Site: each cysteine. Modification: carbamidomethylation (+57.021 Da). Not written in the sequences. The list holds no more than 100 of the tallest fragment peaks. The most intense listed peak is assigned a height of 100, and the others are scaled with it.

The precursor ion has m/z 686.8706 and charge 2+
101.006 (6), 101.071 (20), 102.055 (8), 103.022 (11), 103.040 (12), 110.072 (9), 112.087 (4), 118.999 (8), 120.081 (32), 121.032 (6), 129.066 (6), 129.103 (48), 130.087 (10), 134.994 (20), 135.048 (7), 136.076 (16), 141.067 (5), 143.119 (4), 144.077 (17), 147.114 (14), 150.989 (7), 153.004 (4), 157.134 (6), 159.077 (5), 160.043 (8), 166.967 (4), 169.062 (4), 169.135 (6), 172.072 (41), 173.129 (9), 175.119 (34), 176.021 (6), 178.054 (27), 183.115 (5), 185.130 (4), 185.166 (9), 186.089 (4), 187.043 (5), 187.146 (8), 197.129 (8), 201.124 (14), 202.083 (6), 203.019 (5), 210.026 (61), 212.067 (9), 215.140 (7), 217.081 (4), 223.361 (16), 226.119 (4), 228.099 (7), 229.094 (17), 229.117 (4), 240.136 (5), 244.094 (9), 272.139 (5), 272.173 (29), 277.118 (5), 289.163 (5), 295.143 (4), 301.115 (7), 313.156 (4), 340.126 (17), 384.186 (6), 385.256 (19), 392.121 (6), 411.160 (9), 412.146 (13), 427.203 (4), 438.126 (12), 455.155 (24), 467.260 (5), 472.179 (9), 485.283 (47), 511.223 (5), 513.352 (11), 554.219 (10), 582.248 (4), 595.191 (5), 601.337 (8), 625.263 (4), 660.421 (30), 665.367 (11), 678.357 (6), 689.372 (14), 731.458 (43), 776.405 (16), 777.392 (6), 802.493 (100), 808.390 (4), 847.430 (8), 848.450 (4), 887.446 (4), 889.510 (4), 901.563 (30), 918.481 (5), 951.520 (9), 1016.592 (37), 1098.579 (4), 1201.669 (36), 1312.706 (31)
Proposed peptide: [+43.0058]-QGQDVAAFKLPR
Conf.: 70%
Also possible: other (prob. 30%)
Precursor neutral mass: 1371.727 Da
Peaks accounted for: 175.12 -> y1 +R, 272.17 -> y2 +P, 385.26 -> y3 +L, 513.35 -> y4 +K, 660.42 -> y5 +F, 731.46 -> y6 +A, 802.49 -> y7 +A, 901.56 -> y8 +V, 1016.59 -> y9 +D, 1201.67 -> y11 +GQ, 601.34 -> y11^2, 172.07 -> b1 +[+43.0058]-Q, 229.09 -> b2 +G, 472.18 -> b4 +QD, 212.07 -> b2-NH3, 340.13 -> b3-NH3, 455.16 -> b4-NH3, 554.22 -> b5-NH3, 625.26 -> b6-NH3, 144.08 -> a1, 678.36 -> precursor-NH3^2, 186.09 -> internal GQ, 244.09 -> internal QD, 301.12 -> internal GQD, 101.07 -> immonium Q, 112.09 -> immonium R-NH3, 120.08 -> immonium F

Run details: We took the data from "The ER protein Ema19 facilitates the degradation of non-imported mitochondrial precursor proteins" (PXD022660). Species listed for the study: Chlamydomonas reinhardtii and Saccharomyces cerevisiae. Recorded for this sample: material: cell lysate; medium: full medium with 2% glucose; extract: GFP-Trap co-immunoprecipitation, on-bead tryptic digest. Cleavage enzyme: trypsin. Acquisition instrument: Q Exactive HF. Fragment m/z values are singly charged equivalents where a charge could be assigned, and as recorded otherwise.